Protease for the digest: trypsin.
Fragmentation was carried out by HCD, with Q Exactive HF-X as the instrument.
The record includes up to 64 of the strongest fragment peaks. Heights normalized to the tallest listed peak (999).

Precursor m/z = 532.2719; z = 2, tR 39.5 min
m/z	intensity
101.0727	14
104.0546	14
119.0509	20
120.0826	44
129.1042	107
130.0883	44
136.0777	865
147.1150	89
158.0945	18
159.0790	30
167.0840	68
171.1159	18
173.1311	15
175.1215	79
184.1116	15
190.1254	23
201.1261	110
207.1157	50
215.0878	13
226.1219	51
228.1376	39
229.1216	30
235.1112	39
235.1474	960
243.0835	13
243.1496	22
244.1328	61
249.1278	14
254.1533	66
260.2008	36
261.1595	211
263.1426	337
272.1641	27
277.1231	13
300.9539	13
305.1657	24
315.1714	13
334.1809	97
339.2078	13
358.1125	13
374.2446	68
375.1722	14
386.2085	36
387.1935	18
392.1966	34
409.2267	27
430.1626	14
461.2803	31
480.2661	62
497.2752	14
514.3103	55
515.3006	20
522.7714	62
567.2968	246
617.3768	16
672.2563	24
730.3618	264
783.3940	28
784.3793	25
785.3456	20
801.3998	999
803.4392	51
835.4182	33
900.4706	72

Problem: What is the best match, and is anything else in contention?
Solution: YVAYSASFR - confident

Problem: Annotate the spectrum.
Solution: 175.1215 y(1) | 409.2267 y(3) | 480.2661 y(4) | 567.2968 y(5) | 730.3618 y(6) | 801.3998 y(7) | 900.4706 y(8) | 263.1426 b(2) | 334.1809 b(3) | 158.0945 y(1)-NH3 | 305.1657 y(2)-NH3 | 392.1966 y(3)-NH3 | 783.3940 y(7)-H2O | 784.3793 y(7)-NH3 | 235.1474 a(2) | 159.0790 int SA | 171.1159 int VA | 207.1157 int AY-CO | 235.1112 int AY | 120.0826 Imm-F | 136.0777 Imm-Y

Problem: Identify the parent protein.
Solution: Serine--tRNA ligase (serS, A0A1D2L135, Brochothrix thermosphacta), residues 254 to 262.